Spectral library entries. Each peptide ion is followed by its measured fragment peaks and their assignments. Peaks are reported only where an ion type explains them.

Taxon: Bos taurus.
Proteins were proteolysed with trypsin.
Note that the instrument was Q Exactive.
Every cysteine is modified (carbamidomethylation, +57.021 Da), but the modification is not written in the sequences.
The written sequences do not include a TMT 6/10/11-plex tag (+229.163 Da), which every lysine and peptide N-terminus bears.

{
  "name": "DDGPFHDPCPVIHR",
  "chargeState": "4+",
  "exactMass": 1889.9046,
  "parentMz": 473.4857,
  "productMz": [110.072, 507.231, 175.119, 230.171, 425.263, 460.225, 761.368, 517.246, 621.384, 312.178, 120.081, 253.093, 133.043, 169.134, 733.372, 524.332, 635.773, 295.151, 449.718, 345.198, 251.150, 230.096, 1013.455, 158.093, 555.759, 258.091, 498.225, 408.235, 878.470, 197.129, 311.196],
  "relInt": [100, 64, 57, 50, 48, 27, 27, 26, 24, 23, 23, 22, 18, 17, 13, 12, 12, 12, 10, 9, 9, 8, 8, 8, 7, 7, 7, 5, 4, 4, 4],
  "ion": ["imm H", "b7^2+", "y1", "intact tag", "y3", "b2", "b5", "b3", "y5", "y2", "imm F", "internal HD", "imm C(cam)", "internal PV-CO", "a5", "y4", "b9^2+", "y2-NH3", "b6^2+", "b1", "internal IH", "internal PC-CO", "b7", "y1-NH3", "b8^2+", "internal PC", "b7-H2O^2+", "y3-NH3", "y7", "internal PV", "y5^2+"]
}
Chance of being right: 0.99

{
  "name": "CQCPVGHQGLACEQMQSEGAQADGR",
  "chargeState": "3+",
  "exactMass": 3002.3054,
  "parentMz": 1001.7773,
  "productMz": [232.141, 110.072, 627.292, 931.434, 678.292, 598.780, 874.414, 230.171, 674.323, 890.400, 534.751, 683.834, 167.093, 719.353, 1149.497, 1068.495, 1018.457, 927.920, 996.106, 1566.624, 1277.558, 1637.670, 175.119, 650.297, 846.420, 518.260, 390.200, 195.089, 158.093, 1040.503, 803.364, 863.890, 1406.609, 418.202, 1260.534, 101.071, 546.268, 347.168, 418.138, 323.147, 1057.465, 799.370, 266.124, 215.113, 299.170],
  "relInt": [100, 85, 56, 49, 45, 39, 37, 28, 28, 26, 24, 23, 23, 22, 22, 20, 18, 17, 16, 16, 16, 16, 15, 14, 14, 13, 12, 12, 10, 10, 10, 10, 10, 10, 8, 8, 8, 8, 8, 7, 7, 7, 6, 6, 6],
  "ion": ["y2", "imm H", "b9^2+", "b6", "b3", "b8^2+", "b5", "intact tag", "y7", "y9", "b7^2+", "b10^2+", "internal GH-CO", "b11^2+", "y11", "b7", "y10", "b14^2+", "precursor-NH3^3+", "y14", "y12", "y15", "y1", "a3", "a5", "b2", "b1", "internal GH", "y1-NH3", "a7", "y8", "b13^2+", "y13", "y4", "y12-NH3", "imm Q", "y5", "y3", "internal CEQ", "internal GHQ", "b16^2+", "b12^2+", "internal HQ", "y2-NH3", "internal QGL"]
}
Chance of being right: 0.99

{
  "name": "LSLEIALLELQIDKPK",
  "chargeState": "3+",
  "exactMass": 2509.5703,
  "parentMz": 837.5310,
  "productMz": [230.170, 473.329, 415.797, 376.275, 856.535, 672.413, 969.623, 785.499, 101.071, 343.255, 102.055, 315.259, 830.588, 430.288, 945.616, 1211.750, 455.317, 543.376, 1058.704, 1082.714, 650.434, 529.852],
  "relInt": [100, 39, 30, 26, 20, 19, 13, 11, 11, 9, 9, 8, 8, 8, 7, 6, 5, 5, 5, 5, 4, 4],
  "ion": ["intact tag", "y2", "y3^2+", "y1", "b6", "b4", "b7", "b5", "imm Q", "b1", "imm E", "a1", "y3", "b2", "y4", "b9", "y2-H2O", "b3", "y5", "b8", "y7^2+", "y5^2+"]
}
Chance of being right: 0.99

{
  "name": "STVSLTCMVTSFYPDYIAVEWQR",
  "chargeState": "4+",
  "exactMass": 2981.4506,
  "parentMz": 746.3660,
  "productMz": [136.075, 120.081, 788.401, 213.086, 604.348, 133.043, 1276.628, 104.053, 376.149, 618.296, 489.256, 230.169, 978.509, 159.091, 175.118, 517.317, 818.479, 800.467, 717.361, 586.338, 901.485, 1064.547, 1109.550, 201.122, 418.249, 185.091, 303.176, 286.149, 183.112, 1179.573, 173.128],
  "relInt": [100, 84, 70, 53, 47, 42, 40, 38, 37, 35, 32, 32, 30, 29, 28, 26, 24, 22, 21, 20, 19, 18, 16, 13, 12, 11, 10, 10, 9, 9, 8],
  "ion": ["imm Y", "imm F", "y6", "internal PD", "b4", "imm C(cam)", "y10", "imm M", "internal YPD", "y4", "y3", "intact tag", "b7", "imm W", "y1", "b3", "b6", "b6-H2O", "y5", "b4-H2O", "y7", "y8", "b8", "internal TV", "b2", "internal PD-CO", "y2", "y2-NH3", "internal TV-H2O", "y9", "internal TV-CO"]
}
Chance of being right: 0.90